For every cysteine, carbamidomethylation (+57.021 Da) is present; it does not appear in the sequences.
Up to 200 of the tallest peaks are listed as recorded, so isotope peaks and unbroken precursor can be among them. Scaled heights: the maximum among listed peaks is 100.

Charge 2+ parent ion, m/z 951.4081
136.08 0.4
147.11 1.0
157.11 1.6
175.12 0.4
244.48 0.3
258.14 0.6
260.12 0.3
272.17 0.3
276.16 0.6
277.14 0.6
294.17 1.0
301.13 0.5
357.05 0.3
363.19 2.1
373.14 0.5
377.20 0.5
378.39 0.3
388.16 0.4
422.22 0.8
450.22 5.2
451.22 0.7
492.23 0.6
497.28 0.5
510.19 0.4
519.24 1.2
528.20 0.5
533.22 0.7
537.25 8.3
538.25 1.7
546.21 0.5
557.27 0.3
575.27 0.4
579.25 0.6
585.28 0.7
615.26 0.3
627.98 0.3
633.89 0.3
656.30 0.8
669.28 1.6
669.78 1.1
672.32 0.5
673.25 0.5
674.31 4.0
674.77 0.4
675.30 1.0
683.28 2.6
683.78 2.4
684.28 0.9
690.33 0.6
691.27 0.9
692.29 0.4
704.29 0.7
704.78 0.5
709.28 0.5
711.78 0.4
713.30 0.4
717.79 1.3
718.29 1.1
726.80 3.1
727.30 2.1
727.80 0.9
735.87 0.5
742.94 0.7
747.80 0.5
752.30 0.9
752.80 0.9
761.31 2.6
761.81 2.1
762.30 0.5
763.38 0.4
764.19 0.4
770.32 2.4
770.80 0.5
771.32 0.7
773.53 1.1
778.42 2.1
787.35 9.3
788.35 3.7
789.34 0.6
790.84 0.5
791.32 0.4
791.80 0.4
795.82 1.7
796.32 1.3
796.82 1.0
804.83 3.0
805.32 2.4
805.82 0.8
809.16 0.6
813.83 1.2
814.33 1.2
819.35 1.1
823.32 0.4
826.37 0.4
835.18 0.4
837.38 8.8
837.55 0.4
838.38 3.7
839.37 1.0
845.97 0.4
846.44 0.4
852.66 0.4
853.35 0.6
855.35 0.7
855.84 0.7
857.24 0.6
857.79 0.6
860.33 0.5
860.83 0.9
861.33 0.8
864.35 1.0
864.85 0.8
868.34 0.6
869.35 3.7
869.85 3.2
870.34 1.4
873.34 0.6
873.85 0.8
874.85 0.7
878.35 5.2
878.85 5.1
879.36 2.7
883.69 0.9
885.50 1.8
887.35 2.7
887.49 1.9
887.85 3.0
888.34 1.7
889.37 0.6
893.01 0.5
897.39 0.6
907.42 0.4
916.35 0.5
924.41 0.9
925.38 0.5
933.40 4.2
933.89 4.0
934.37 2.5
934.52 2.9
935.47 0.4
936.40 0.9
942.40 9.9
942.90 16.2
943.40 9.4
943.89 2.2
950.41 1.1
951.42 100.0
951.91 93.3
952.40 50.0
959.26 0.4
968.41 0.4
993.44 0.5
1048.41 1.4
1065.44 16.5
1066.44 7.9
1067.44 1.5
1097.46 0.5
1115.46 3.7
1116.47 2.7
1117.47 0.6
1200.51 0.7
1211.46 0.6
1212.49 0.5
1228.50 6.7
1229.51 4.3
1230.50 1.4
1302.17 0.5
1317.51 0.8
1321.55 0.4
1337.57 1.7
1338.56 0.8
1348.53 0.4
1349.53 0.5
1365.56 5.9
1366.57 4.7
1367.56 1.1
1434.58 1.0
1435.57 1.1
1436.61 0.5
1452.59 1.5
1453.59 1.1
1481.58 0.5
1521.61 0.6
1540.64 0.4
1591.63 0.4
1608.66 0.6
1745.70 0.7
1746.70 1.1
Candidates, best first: {"RHQYSDYDYHSSSEK": "99%"}
Modifications: none
Formula: C81H112N24O30
Theoretical neutral mass: 1900.7976 Da
Precursor error: +2.1 ppm
Cleavages seen: 13 of 14
Source protein: Tight junction protein 2 (TJP2, Q9UDY2)
Order not fixed by the main ion series: Y7-D8
Explained peaks: y1 147.11, y2 276.16, y3 363.19, y4 450.22, y5 537.25, y6 674.31, y7 837.38, y9 1115.46, y11 1317.51, y13 1608.66, y13++ 804.83, y14 1745.70, y14++ 873.34, b2 294.17, b3 422.22, b4 585.28, b5 672.32, b6 787.35, b8 1065.44, b8++ 533.22, b9 1228.50, b10 1365.56, b10++ 683.28, b11 1452.59, b11++ 726.80, b12++ 770.32, b13++ 813.83, b14++ 878.35, y2-H2O 258.14, y5-H2O 519.24, y6-H2O 656.30, y7-H2O 819.35, y8-H2O 934.37, y9-H2O 1097.46, y10-H2O 1212.49, y13-NH3 1591.63, y13-H2O++ 795.82, y14-H2O++ 864.35, b2-NH3 277.14, b7-NH3 933.40, b8-NH3 1048.41, b9-NH3 1211.46, b10-NH3 1348.53, b10-NH3++ 674.77, b11-H2O 1434.58, b11-NH3 1435.57, b11-H2O++ 717.79, b12-H2O 1521.61, b12-H2O++ 761.31, b13-NH3++ 805.32, b14-H2O++ 869.35, a9 1200.51, a10 1337.57, precursor-H2O++ 942.40, precursor-NH3++ 942.90, int(YH) 301.13, int(YHS) 388.16, Imm-Y 136.08, y4 iso1 451.22, y5 iso1 538.25, b10++ iso1 683.78, b10++ iso2 684.28, b11-H2O++ iso1 718.29, b11++ iso1 727.30, b12-H2O++ iso1 761.81, b6 iso1 788.35, b13-NH3++ iso1 805.82, b13++ iso1 814.33, y7 iso1 838.38, y14-H2O++ iso1 864.85, b14-H2O++ iso1 869.85, y14++ iso1 873.85, b14++ iso1 878.85, b14++ iso2 879.36, precursor-NH3++ iso1 943.40, b8 iso1 1066.44, b8 iso2 1067.44, y9 iso1 1116.47, y9 iso2 1117.47, b9 iso1 1229.51, a10 iso1 1338.56, b10-NH3 iso1 1349.53, b10 iso1 1366.57, b10 iso2 1367.56, b11 iso1 1453.59, y14 iso1 1746.70

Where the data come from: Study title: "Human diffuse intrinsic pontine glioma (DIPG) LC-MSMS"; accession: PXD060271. The sample material stems from Homo sapiens. Proteins were proteolysed with trypsin. MS/MS on Q Exactive HF, fragmentation by HCD.